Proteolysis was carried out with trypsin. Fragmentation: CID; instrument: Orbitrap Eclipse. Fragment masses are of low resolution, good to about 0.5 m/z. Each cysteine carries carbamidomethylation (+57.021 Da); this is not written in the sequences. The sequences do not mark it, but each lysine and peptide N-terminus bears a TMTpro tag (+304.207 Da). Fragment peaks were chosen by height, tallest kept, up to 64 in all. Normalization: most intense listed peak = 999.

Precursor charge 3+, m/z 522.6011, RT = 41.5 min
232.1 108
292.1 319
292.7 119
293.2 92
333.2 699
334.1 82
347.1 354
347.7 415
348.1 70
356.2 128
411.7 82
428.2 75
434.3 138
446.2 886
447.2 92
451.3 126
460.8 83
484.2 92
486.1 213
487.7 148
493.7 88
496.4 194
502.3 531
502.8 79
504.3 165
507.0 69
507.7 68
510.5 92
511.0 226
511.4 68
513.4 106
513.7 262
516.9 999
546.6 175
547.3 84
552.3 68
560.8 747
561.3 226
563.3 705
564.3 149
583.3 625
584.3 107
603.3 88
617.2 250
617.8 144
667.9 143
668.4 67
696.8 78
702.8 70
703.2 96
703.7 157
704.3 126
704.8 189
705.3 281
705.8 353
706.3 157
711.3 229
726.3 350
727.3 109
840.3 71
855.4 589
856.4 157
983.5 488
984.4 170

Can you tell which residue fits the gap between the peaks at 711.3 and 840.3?
It works out to 129.0, which fits glutamate (E) (residue mass 129.0).

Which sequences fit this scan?
EEYEQHITGR - 99%

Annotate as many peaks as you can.
y(2)+ = 232.1, y(5)++ = 292.1, y(3)+ = 333.2, y(6)++ = 356.2, b(1)+ = 434.3, y(4)+ = 446.2, y(4)+ isotope = 447.2, y(8)++ = 502.3, parent-H2O+++ = 516.9, b(6)++ = 560.8, b(2)+ = 563.3, b(2)+ isotope = 564.3, y(5)+ = 583.3, y(5)+ isotope = 584.3, b(7)++ = 617.2, b(8)++ = 667.9, b(9)++ = 696.8, y(6)+ = 711.3, b(3)+ = 726.3, b(3)+ isotope = 727.3, y(7)+ = 840.3, b(4)+ = 855.4, b(4)+ isotope = 856.4, b(5)+ = 983.5, b(5)+ isotope = 984.4